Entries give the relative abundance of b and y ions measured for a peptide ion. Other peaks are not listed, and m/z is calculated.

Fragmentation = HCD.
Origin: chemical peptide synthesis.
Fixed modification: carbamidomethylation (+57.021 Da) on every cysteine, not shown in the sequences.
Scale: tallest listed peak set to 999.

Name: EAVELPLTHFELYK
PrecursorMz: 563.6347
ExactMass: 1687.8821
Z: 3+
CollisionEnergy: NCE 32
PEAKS
#1 147.113 90 "y1"
#2 201.087 130 "b2"
#3 300.155 30 "b3"
#4 310.176 80 "y2"
#5 418.719 30 "y6++"
#6 423.260 40 "y3"
#7 469.243 80 "y7++"
#8 525.785 60 "y8++"
#9 552.303 40 "y4"
#10 574.311 999 "y9++"
#11 630.853 200 "y10++"
#12 695.374 50 "y11++"
#13 699.371 80 "y5"
#14 744.909 20 "y12++"
#15 836.430 90 "y6"
#16 937.478 170 "y7"
#17 1050.562 60 "y8"
#18 1147.615 140 "y9"

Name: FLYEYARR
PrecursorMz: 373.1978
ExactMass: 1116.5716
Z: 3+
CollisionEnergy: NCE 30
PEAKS
#1 175.119 120 "y1"
#2 261.160 20 "b2"
#3 283.164 160 "y4++"
#4 347.685 80 "y5++"
#5 402.257 20 "y3"
#6 429.217 999 "y6++"
#7 485.759 529 "y7++"
#8 565.320 60 "y4"
#9 694.363 30 "y5"

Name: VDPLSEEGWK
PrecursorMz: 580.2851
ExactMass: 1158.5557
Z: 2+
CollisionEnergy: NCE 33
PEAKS
#1 147.113 80 "y1"
#2 215.103 180 "b2"
#3 312.155 30 "b3"
#4 333.192 40 "y2"
#5 390.214 130 "y3"
#6 473.237 999 "y8++"
#7 519.256 110 "y4"
#8 530.751 30 "y9++"
#9 648.299 80 "y5"
#10 735.331 899 "y6"
#11 848.415 400 "y7"
#12 945.468 450 "y8"
#13 1060.495 60 "y9"

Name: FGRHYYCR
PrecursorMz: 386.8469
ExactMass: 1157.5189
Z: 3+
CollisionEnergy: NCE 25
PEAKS
#1 175.119 40 "y1"
#2 249.632 200 "b4++"
#3 331.142 90 "y4++"
#4 331.164 70 "b5++"
#5 335.150 230 "y2"
#6 361.198 90 "b3"
#7 399.671 60 "y5++"
#8 412.696 40 "b6++"
#9 477.722 50 "y6++"
#10 498.213 480 "y3"
#11 506.233 999 "y7++"
#12 661.276 260 "y4"
#13 798.335 20 "y5"

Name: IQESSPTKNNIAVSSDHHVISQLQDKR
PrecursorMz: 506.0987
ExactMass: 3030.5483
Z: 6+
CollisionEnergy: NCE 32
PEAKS
#1 152.111 10 "y2++"
#2 175.119 270 "y1"
#3 242.150 629 "b2"
#4 303.214 999 "y2"
#5 330.195 70 "y5++"
#6 371.193 180 "b3"
#7 394.225 30 "y6++"
#8 408.567 30 "y10+++"
#9 418.241 150 "y3"
#10 437.741 130 "y7++"
#11 454.253 190 "y11+++"
#12 458.225 80 "b4"
#13 493.251 110 "b9++"
#14 494.283 60 "y8++"
#15 521.606 150 "y13+++"
#16 543.817 60 "y9++"
#17 546.299 440 "y4"
#18 550.273 649 "b10++"
#19 550.617 729 "y14+++"
#20 583.639 310 "y15+++"
#21 606.815 50 "b11++"
#22 607.318 190 "y16+++"
#23 612.346 190 "y10++"
#24 642.333 110 "b12++"
#25 659.383 320 "y5"
#26 680.876 230 "y11++"
#27 738.389 90 "y12++"
#28 743.357 60 "b7"
#29 781.905 190 "y13++"
#30 787.442 160 "y6"
#31 825.421 829 "y14++"
#32 871.452 80 "b8"
#33 874.474 519 "y7"
#34 874.956 60 "y15++"
#35 910.474 40 "y16++"
#36 985.495 70 "b9"
#37 987.558 280 "y8"
#38 1086.627 150 "y9"
#39 1099.538 120 "b10"
#40 1223.686 90 "y10"

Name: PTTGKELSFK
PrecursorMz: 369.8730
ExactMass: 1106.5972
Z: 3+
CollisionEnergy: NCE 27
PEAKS
#1 147.113 779 "y1"
#2 199.108 290 "b2"
#3 243.140 110 "b5++"
#4 247.652 40 "y4++"
#5 294.181 519 "y2"
#6 300.155 70 "b3"
#7 307.661 200 "b6++"
#8 357.177 120 "b4"
#9 364.203 210 "b7++"
#10 376.221 80 "y6++"
#11 381.213 979 "y3"
#12 404.732 320 "y7++"
#13 407.719 30 "b8++"
#14 455.256 849 "y8++"
#15 485.272 150 "b5"
#16 494.297 569 "y4"
#17 505.779 999 "y9++"
#18 614.314 80 "b6"
#19 623.340 480 "y5"
#20 727.398 30 "b7"
#21 751.435 100 "y6"
#22 808.456 500 "y7"
#23 814.430 50 "b8"
#24 909.504 70 "y8"

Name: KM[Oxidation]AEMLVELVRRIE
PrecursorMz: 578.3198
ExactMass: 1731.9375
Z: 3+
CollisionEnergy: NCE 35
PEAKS
#1 148.060 31 "y1"
#2 276.138 42 "b2"
#3 393.253 104 "y6++"
#4 417.246 21 "y3"
#5 457.775 10 "y7++"
#6 507.309 42 "y8++"
#7 563.851 62 "y9++"
#8 607.258 21 "b5"
#9 629.371 177 "y10++"
#10 693.892 187 "y11++"
#11 729.411 999 "y12++"
#12 802.929 448 "y13++"
#13 914.542 62 "y7"
#14 948.453 10 "b8"

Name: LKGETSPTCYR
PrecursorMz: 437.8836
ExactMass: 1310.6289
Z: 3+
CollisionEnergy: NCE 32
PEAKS
#1 175.119 160 "y1"
#2 242.186 100 "b2"
#3 249.610 20 "y3++"
#4 265.153 10 "b5++"
#5 299.208 10 "b3"
#6 308.669 20 "b6++"
#7 338.182 210 "y2"
#8 348.660 569 "y5++"
#9 392.176 10 "y6++"
#10 428.250 30 "b4"
#11 498.213 749 "y3"
#12 529.298 60 "b5"
#13 599.261 999 "y4"
#14 599.780 20 "y10++"
#15 616.330 190 "b6"
#16 696.313 919 "y5"
#17 783.345 40 "y6"
#18 884.393 20 "y7"

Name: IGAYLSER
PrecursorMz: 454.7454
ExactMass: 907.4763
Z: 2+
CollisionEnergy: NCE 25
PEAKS
#1 171.113 360 "b2"
#2 175.119 30 "y1"
#3 242.150 190 "b3"
#4 304.162 20 "y2"
#5 334.174 30 "y5++"
#6 369.693 20 "y6++"
#7 391.194 230 "y3"
#8 405.213 60 "b4"
#9 504.278 370 "y4"
#10 518.297 10 "b5"
#11 667.341 360 "y5"
#12 738.378 370 "y6"
#13 795.400 999 "y7"

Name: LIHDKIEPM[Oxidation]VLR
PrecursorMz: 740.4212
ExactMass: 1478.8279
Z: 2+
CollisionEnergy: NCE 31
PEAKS
#1 175.119 90 "y1"
#2 227.175 20 "b2"
#3 288.203 20 "y2"
#4 364.234 340 "b3"
#5 387.271 20 "y3"
#6 479.261 200 "b4"
#7 501.294 20 "y8++"
#8 558.808 50 "y9++"
#9 607.356 140 "b5"
#10 627.337 999 "y10++"
#11 631.360 250 "y5"
#12 683.879 110 "y11++"
#13 720.440 100 "b6"
#14 760.402 220 "y6"
#15 849.483 110 "b7"
#16 873.486 250 "y7"
#17 1001.581 220 "y8"
#18 1116.608 250 "y9"
#19 1253.667 60 "y10"